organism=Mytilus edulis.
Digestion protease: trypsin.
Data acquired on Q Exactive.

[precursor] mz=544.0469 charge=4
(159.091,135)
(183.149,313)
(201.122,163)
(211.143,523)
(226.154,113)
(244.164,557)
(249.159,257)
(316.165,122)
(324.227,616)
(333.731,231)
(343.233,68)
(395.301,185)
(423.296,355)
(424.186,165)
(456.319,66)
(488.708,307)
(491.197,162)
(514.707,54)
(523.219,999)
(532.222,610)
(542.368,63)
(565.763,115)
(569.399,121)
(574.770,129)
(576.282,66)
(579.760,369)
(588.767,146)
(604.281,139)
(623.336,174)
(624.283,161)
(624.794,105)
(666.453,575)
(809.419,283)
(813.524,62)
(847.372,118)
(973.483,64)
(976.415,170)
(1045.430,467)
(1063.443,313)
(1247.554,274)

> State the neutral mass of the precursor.
Mass (neutral) 2172.158 Da, computed as (m/z − 1.00728) × 4.

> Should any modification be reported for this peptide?
No, none to report.

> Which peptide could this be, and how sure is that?
SHEHINEESLALFPLLVPK
Posterior probability: 0.99

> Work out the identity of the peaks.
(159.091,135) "none"
(183.149,313) "int PL-CO"
(201.122,163) "int SL"
(211.143,523) "int PL"
(226.154,113) "y2-H2O"
(244.164,557) "y2"
(249.159,257) "none"
(316.165,122) "none"
(324.227,616) "int PLL"
(333.731,231) "y6 2+"
(343.233,68) "y3"
(395.301,185) "none"
(423.296,355) "int PLLV"
(424.186,165) "b7 2+"
(456.319,66) "y4"
(488.708,307) "b8 2+"
(491.197,162) "b4"
(514.707,54) "none"
(523.219,999) "b9-H2O 2+"
(532.222,610) "b9 2+"
(542.368,63) "none"
(565.763,115) "none"
(569.399,121) "y5"
(574.770,129) "none"
(576.282,66) "a5"
(579.760,369) "b10-H2O 2+"
(588.767,146) "b10 2+"
(604.281,139) "b5"
(623.336,174) "none"
(624.283,161) "b11 2+"
(624.794,105) "none"
(666.453,575) "y6"
(809.419,283) "none"
(813.524,62) "y7"
(847.372,118) "b7"
(973.483,64) "none"
(976.415,170) "b8"
(1045.430,467) "b9-H2O"
(1063.443,313) "b9"
(1247.554,274) "b11"

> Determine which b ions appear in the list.
b4, b5, b7, b8, b9, b10 and b11.

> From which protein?
NADH dehydrogenase [ubiquinone] 1 alpha subcomplex assembly factor 3 (MEDL_40076, A0A8S3T0F1), residues 84 to 102.